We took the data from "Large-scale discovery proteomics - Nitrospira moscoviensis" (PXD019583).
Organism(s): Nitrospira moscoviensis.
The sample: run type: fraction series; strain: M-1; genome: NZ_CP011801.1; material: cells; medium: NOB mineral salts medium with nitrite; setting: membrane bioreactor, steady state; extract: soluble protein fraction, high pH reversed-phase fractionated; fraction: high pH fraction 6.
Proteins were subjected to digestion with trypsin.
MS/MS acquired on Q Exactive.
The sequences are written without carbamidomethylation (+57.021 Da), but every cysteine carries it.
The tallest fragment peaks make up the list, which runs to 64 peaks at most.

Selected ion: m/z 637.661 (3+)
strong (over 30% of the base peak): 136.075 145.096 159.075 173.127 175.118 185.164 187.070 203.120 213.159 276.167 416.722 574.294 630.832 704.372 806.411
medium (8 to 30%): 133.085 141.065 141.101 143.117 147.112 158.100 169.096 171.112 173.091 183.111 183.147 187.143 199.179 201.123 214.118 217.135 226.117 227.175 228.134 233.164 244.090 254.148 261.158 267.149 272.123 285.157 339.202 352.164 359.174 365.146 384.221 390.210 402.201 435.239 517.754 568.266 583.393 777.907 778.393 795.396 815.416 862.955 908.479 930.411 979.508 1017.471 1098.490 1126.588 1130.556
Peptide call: GELGFFIISDGSPRPYR [near certain, 99%]
Mods: none; Chemical formula: C88H131N23O25; Calculated monoisotopic mass: 1909.9686 Da; Intensity explained: 54%; Bonds covered: 10 of 16; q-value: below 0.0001; Taxon: Nitrospira moscoviensis; Residues the ladder does not order: G1-E2, S9-D10, G11-R14, P15-Y16
Peak identities:
mz,ion
175.118,y1 +R
435.239,y3 +PY
416.722,y7++
517.754,y9++ +SD
574.294,y10++ +I
630.832,y11++ +I
704.372,y12++ +F
777.907,y13++ +F
806.411,y14++ +G
862.955,y15++ +L
187.070,b2 +GE
815.416,y7-NH3
1017.471,y9-NH3
1130.556,y10-NH3
778.393,b15-H2O++
159.075,a2
143.117,internal LG-CO
171.112,internal LG
173.127,internal IS-CO
183.111,internal IS-H2O
199.179,internal II-CO
201.123,internal IS
227.175,internal II
233.164,internal FI-CO
261.158,internal FI
352.164,internal GFF
136.075,immonium Y